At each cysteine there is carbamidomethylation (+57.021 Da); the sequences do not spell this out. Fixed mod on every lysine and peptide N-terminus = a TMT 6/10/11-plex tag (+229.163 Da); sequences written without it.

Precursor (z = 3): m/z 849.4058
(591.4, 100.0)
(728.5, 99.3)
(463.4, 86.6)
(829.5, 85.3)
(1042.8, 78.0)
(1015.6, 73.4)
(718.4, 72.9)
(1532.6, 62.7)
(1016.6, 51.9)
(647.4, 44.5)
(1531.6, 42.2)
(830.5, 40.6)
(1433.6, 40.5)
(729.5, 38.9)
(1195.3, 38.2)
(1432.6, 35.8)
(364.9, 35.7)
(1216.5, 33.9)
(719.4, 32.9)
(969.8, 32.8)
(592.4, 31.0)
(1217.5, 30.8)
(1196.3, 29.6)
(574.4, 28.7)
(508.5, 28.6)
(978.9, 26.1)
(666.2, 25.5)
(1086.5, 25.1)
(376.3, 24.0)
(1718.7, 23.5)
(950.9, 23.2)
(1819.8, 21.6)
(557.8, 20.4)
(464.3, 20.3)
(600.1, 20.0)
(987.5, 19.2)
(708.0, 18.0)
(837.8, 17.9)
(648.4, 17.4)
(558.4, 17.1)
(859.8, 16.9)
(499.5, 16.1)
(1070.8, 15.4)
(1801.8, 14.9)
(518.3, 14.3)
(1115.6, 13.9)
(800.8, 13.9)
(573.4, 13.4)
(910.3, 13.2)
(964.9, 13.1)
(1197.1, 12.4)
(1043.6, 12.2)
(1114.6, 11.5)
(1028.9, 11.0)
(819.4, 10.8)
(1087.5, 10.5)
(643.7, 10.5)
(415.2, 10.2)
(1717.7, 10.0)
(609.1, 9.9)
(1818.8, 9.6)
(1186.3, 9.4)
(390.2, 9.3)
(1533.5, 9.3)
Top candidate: CQEAQN(-nh3)GSESEVWTHQSK
Probability: 75%
Also possible: CQEAQ(-nh3)NGSESEVWTHQSK (prob. 15%)
Same sequence; the site is what is uncertain.
Protein match: Protein SGT1 homolog (SUGT1, Q9Y2Z0) | Location: 154-171 | Species: Homo sapiens
Assigned peaks (top candidate): 376.3 -> y1, 463.4 -> y2, 591.4 -> y3, 728.5 -> y4, 364.9 -> y4++, 829.5 -> y5, 1015.6 -> y6, 508.5 -> y6++, 1114.6 -> y7, 557.8 -> y7++, 666.2 -> y9++, 950.9 -> y15++, 390.2 -> b1, 518.3 -> b2, 647.4 -> b3, 718.4 -> b4, 1216.5 -> b9, 609.1 -> b9++, 1432.6 -> b11, 1531.6 -> b12, 1717.7 -> b13, 859.8 -> b13++, 1818.8 -> b14, 910.3 -> b14++, 978.9 -> b15++, 1042.8 -> b16++, 573.4 -> y3-H2O, 574.4 -> y3-NH3, 600.1 -> b9-H2O++, 708.0 -> b11-H2O++, 1801.8 -> b14-NH3, 464.3 -> y2 iso1, 592.4 -> y3 iso1, 648.4 -> b3 iso1, 719.4 -> b4 iso1, 729.5 -> y4 iso1, 830.5 -> y5 iso1, 1016.6 -> y6 iso1, 1217.5 -> b9 iso1

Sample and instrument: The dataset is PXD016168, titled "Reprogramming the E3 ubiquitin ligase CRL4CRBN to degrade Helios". Species of origin: Homo sapiens. Recorded for this sample: run type: fraction series; strain: Jurkat; material: cells; health: T-cell acute lymphoblastic leukemia cell line; time: 4 hours; tmt channels: vehicle (DMSO) x3, ALV1 1 µM, ALV2 1 µM; fraction: 10. Protein cleavage by trypsin. Peptides were fragmented with CID and the spectra were recorded on Orbitrap Fusion Lumos. MS2 resolution: low (0.5 m/z tolerance).